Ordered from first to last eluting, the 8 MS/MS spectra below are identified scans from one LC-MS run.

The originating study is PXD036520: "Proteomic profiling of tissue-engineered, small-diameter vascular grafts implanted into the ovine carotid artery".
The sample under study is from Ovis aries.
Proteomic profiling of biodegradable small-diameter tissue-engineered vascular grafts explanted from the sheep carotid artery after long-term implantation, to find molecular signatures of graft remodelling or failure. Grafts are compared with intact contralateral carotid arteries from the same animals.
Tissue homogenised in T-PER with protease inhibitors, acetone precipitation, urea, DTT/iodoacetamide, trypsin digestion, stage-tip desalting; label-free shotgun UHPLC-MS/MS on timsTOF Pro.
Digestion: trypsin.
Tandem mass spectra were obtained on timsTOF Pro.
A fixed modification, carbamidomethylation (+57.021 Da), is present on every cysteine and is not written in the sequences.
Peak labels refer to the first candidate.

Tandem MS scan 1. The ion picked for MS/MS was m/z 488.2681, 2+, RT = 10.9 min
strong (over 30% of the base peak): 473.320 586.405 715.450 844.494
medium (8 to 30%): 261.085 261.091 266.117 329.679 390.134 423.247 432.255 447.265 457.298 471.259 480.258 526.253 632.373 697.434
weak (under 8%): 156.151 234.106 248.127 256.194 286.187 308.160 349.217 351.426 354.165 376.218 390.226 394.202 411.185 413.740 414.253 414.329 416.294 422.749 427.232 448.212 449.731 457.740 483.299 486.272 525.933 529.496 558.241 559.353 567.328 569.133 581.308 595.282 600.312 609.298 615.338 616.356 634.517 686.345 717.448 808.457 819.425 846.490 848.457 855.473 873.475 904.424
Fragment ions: b2 (261.091), y2-NH3 (286.187), b3 (390.134), y7-H2O++ (413.740), y7++ (422.749), y4 (473.320), y5 (586.405), y6-H2O (697.434), y6 (715.450), y7 (844.494)
Sequence: MEEIGLKR 99%
Chemical formula: C41H74N12O13S
Precursor error: -0.3 ppm
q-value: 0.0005
Order not shown by the fragments: G5-R8

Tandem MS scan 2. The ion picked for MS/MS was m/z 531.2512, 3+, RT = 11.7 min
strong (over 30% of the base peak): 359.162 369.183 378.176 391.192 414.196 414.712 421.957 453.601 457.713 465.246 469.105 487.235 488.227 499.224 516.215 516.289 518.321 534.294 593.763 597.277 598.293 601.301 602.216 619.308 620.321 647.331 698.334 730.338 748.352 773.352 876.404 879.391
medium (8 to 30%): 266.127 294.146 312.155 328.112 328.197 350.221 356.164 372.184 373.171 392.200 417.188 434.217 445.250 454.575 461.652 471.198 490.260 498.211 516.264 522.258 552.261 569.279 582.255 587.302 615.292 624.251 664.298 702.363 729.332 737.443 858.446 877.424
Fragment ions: b3 (266.127), b8-H2O++ (378.176), y3 (391.192), a5 (488.227), y4 (490.260), b5-H2O (498.211), b5 (516.215), b6-H2O (597.277), y5-H2O (601.301), b6 (615.292), y5 (619.308), b7-H2O (698.334), y6-H2O (730.338), y6 (748.352), b8 (773.352), y8 (876.404)
Sequence: GHAYSVTGAEEVESR 99%
Chemical formula: C66H102N20O26
Precursor error: +2.7 ppm
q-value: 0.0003
Order not shown by the fragments: G1-A3, Y4-S5, E13-R15

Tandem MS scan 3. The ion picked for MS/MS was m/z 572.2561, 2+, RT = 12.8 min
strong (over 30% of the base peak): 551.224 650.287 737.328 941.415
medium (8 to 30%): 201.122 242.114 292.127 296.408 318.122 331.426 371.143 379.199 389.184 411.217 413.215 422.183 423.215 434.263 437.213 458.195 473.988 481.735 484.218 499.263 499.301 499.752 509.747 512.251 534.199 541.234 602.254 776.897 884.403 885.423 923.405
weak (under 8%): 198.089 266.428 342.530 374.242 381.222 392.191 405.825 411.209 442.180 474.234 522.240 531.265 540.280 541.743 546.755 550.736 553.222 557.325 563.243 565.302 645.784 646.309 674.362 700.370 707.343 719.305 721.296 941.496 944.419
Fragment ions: b3-H2O (242.114), y2-NH3 (318.122), b4-H2O (389.184), y3 (422.183), y4-NH3 (534.199), y4 (551.224), y5 (650.287), y6-H2O (719.305), y6 (737.328), y7 (884.403), y8-H2O (923.405), y8 (941.415)
Sequence: TTGFSVESCR 99%
Chemical formula: C46H74N14O18S
Precursor error: -4.3 ppm
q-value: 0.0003
Order not shown by the fragments: S8-R10

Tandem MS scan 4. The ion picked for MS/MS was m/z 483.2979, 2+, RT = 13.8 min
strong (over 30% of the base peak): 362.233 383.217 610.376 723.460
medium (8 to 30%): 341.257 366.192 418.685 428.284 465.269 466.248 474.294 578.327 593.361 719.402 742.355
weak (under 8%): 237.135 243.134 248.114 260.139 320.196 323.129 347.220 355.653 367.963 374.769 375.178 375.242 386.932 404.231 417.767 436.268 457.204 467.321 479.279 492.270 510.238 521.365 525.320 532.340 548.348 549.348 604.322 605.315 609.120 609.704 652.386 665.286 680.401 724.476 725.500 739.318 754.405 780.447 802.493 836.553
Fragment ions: int VH (237.135), b2 (243.134), int LKV (341.257), y6++ (362.233), y3-NH3 (366.192), y3 (383.217), int KVHA (436.268), p-H2O++ (474.294), y5-NH3 (593.361), y5 (610.376), y6 (723.460), y7 (836.553)
Sequence: [+42.0106]-SILKVHAR 85%
Chemical formula: C43H76N14O11
Precursor error: -0.6 ppm
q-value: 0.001
Order not shown by the fragments: K4-V5, H6-R8

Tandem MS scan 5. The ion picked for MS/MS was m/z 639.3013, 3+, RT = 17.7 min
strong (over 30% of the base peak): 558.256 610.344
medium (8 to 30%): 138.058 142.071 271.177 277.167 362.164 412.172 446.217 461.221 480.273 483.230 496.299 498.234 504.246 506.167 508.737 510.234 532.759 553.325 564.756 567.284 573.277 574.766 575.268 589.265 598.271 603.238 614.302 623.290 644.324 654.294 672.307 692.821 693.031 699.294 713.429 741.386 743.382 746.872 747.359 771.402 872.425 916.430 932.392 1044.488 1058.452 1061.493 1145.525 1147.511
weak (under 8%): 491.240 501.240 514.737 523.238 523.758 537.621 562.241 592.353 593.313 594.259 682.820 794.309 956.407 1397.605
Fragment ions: y2-NH3 (271.177), y5++ (277.167), y4 (496.299), y9++ (501.240), y5 (553.325), y11-NH3++ (564.756), y6-NH3 (593.313), y6 (610.344), b6-H2O (654.294), b6 (672.307), y13-NH3++ (682.820), y7 (741.386), y8 (872.425), b10 (1044.488), y11 (1145.525)
Sequence: SGVYQHVSGEMMGGHAIR 90%
Chemical formula: C80H126N26O25S2
Precursor error: -0.4 ppm
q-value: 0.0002
Order not shown by the fragments: S1-H6, S8-G9, H15-R18

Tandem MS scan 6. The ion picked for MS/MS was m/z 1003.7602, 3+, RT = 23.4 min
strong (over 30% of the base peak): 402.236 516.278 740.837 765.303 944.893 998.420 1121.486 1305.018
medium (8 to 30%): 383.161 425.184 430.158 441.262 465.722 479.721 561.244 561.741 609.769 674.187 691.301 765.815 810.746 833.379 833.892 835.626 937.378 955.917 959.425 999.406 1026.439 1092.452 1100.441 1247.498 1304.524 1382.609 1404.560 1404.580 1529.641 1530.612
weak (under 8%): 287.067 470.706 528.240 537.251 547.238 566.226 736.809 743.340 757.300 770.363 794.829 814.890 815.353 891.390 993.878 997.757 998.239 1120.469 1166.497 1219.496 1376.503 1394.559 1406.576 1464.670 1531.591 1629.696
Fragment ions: y4 (402.236), int GQDE (430.158), b4 (441.262), b9-H2O++ (470.706), b9++ (479.721), y5 (516.278), b10++ (561.244), b11++ (609.769), b12++ (691.301), b13++ (740.837), y13++ (765.303), b15++ (833.379), y16++ (944.893), p-H2O+++ (997.757), y17++ (1026.439), b19++ (1092.452), y9 (1100.441), b10 (1121.486), b21++ (1247.498), b22++ (1304.524), b24-H2O++ (1394.559)
Sequence: NRGIDSEDAYPYVGQDENCM[+15.9949]YNPTGK 90%
Chemical formula: C125H185N35O48S2
Precursor error: +1.2 ppm
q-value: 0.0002
Order not shown by the fragments: N1-I4, D5-A9, G14-Q15, D16-E17, N18-C19, M20-Y21, P23-K26

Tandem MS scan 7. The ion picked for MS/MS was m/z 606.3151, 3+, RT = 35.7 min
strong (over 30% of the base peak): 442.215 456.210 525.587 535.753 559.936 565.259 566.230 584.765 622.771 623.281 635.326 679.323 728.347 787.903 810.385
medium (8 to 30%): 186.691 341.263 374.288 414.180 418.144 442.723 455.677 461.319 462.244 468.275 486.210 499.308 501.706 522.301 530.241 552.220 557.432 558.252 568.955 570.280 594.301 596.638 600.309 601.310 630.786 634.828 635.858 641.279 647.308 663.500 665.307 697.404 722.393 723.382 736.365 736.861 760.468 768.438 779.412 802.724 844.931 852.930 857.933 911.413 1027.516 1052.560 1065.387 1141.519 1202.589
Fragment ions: b7++ (456.210), y9++ (522.301), b9++ (565.259), p-H2O+++ (600.309), b10++ (622.771), b11++ (679.323), y12++ (722.393), y13-NH3++ (779.412), y13++ (787.903), b7 (911.413)
Sequence: LEMDREHFADLLLSK 99%
Chemical formula: C80H129N21O25S
Precursor error: +2.5 ppm
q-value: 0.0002
Order not shown by the fragments: L1-E2, D4-E6, F8-A9, L12-K15

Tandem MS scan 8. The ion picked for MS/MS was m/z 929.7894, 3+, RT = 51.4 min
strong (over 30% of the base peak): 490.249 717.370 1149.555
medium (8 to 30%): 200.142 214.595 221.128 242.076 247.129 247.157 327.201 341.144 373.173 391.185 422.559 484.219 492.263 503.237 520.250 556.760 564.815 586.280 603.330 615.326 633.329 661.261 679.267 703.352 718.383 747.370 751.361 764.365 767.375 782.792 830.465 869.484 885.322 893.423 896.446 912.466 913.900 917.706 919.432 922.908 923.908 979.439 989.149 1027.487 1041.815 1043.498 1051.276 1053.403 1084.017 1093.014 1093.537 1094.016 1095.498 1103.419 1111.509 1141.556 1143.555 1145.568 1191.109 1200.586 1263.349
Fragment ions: y2 (247.129), int NLV (327.201), y4-H2O (373.173), y4 (391.185), y5 (490.249), b5 (520.250), y6 (603.330), b6-H2O (615.326), b6 (633.329), y7 (717.370), b7 (764.365), y8 (830.465), b8 (893.423), b17-H2O++ (913.900), b17++ (922.908), b18++ (979.439), b19-NH3++ (1027.487), b20-H2O++ (1084.017), b20++ (1093.014), b21++ (1149.555)
Sequence: TLSSMIMEDTSGDYKNALLNLVGSDL 90%
Chemical formula: C118H195N29O44S2
Precursor error: +3.9 ppm
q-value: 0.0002
Order not shown by the fragments: T1-M5, D9-A17, G23-S24, D25-L26